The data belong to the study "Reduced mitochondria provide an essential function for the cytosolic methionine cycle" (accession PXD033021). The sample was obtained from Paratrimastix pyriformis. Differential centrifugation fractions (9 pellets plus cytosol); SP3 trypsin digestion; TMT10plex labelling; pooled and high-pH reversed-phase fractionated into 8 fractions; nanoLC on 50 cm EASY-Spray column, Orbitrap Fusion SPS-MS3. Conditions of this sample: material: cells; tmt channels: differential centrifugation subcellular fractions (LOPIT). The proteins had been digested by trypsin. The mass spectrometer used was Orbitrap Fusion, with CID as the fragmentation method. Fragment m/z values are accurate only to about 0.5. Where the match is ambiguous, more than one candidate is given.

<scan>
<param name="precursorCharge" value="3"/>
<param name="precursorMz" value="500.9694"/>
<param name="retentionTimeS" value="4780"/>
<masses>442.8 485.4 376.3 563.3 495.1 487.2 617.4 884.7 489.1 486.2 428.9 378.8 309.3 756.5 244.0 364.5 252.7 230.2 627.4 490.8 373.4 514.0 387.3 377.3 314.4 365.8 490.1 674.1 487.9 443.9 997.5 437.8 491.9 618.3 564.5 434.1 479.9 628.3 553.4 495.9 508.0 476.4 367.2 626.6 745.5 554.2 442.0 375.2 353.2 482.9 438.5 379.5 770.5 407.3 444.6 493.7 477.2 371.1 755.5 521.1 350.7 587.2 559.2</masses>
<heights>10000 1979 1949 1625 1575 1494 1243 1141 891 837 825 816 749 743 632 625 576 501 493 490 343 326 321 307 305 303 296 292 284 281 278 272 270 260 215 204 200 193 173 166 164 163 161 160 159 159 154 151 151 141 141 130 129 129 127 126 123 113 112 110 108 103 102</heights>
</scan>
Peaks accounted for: 376.3 [y1+], 252.7 [y2++], 617.4 [y3+], 309.3 [y3++], 745.5 [y4+], 373.4 [y4++], 437.8 [y5++], 627.4 [b3+], 314.4 [b3++], 756.5 [b4+], 378.8 [b4++], 442.8 [b5++], 997.5 [b6+], 563.3 [b7++], 428.9 [y5-H2O++], 485.4 [y6-H2O++], 495.1 [prec-H2O+++], 377.3 [y1+ M+1], 618.3 [y3+ M+1], 628.3 [b3+ M+1]
Peptide matches:
* (tmt)-HFLEQIQK(tmt), confident, 99%
Mass error: -0.1 ppm | Explained intensity: 66% | Bond coverage: 5 of 7 | Source protein: Ribosomal RNA-processing protein 43 (PAPYR_3458, A0ABQ8UUM0) | Protein's organism: Paratrimastix pyriformis | Precursor neutral mass: 1499.886 Da